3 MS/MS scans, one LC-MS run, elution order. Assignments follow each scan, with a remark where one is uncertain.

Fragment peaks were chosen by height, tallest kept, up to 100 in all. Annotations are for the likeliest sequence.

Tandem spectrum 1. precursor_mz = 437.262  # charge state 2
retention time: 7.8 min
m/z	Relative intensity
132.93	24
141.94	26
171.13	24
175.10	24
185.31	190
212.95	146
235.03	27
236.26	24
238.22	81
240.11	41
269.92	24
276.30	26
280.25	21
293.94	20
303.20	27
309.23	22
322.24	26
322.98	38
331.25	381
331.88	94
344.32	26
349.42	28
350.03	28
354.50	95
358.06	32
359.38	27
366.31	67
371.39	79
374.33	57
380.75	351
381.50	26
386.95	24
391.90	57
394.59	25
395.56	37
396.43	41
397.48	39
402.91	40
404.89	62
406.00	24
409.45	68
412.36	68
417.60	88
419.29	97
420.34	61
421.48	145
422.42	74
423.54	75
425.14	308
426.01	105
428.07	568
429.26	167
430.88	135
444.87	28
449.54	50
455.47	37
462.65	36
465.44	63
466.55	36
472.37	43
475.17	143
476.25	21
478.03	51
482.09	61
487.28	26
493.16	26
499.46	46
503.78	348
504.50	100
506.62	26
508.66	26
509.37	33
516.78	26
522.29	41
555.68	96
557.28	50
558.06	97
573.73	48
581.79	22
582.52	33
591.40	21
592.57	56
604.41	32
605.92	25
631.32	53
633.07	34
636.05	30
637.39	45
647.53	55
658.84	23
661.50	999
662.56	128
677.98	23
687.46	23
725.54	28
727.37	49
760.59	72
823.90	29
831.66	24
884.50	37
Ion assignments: [(175.10, "y1"), (303.20, "y2"), (475.17, "y4"), (238.22, "y4^2"), (661.50, "y6"), (331.25, "y6^2"), (380.75, "y7^2"), (212.95, "b2"), (185.31, "a2"), (428.07, "parent-H2O^2"), (476.25, "y4 iso1"), (662.56, "y6 iso1")]
Leading candidate: LVGETAKR (95%)

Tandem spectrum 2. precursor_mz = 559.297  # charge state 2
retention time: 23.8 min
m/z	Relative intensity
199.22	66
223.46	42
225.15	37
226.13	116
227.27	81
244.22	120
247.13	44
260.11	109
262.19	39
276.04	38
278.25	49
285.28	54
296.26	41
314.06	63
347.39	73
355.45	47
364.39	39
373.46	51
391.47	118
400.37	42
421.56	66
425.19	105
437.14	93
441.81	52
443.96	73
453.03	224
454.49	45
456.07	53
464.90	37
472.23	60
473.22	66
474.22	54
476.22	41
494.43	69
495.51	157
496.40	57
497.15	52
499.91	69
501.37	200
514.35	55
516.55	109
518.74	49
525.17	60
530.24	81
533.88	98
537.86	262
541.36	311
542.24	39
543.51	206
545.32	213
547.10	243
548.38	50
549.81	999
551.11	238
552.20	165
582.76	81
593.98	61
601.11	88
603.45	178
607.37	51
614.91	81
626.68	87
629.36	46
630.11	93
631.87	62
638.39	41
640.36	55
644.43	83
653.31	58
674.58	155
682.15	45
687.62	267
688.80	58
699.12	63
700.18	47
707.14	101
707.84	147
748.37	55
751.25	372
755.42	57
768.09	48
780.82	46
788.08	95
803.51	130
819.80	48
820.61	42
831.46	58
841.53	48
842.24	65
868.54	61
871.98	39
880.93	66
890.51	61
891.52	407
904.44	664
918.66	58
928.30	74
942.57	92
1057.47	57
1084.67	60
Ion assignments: nothing assigned
Leading candidate: none found

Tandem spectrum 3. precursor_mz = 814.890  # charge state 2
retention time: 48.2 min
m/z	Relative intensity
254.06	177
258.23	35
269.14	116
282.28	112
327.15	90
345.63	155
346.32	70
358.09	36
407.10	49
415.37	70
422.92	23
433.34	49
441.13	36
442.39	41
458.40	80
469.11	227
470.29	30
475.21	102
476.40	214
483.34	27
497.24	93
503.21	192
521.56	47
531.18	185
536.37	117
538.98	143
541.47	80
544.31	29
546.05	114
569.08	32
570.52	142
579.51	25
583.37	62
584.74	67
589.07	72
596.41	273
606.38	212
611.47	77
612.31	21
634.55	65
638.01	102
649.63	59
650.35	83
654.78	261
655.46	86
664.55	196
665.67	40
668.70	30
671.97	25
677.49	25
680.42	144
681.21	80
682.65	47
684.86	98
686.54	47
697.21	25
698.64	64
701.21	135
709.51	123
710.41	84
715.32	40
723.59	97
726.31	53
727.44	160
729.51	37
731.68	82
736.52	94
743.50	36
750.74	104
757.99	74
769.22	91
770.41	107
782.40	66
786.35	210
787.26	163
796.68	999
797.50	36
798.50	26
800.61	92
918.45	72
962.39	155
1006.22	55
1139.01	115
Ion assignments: nothing assigned
Leading candidate: no reliable match

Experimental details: Species listed for the study: Acetobacterium wieringae and Anaerotignum neopropionicum DSM 3847. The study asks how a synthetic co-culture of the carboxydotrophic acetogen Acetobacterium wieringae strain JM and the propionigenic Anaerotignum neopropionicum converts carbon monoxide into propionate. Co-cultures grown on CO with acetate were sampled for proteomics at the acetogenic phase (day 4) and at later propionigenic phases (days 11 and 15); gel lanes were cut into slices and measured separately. The sample: strain: Acetobacterium wieringae strain JM + Anaerotignum neopropionicum DSM 3847; material: cell pellet; treatment: carbon monoxide with 20 mM acetate; medium: basal medium with 1 mM formate, 0.1 g/L yeast extract, 20 mM acetate, CO/N2/CO2 (50:30:20) headspace; time: day 4; extract: SDS lysate, in-gel trypsin digest; fraction: gel slice 2. Enzyme: trypsin. Spectra were recorded on LTQ Orbitrap using CID fragmentation. Fragment tolerance: 0.5 m/z.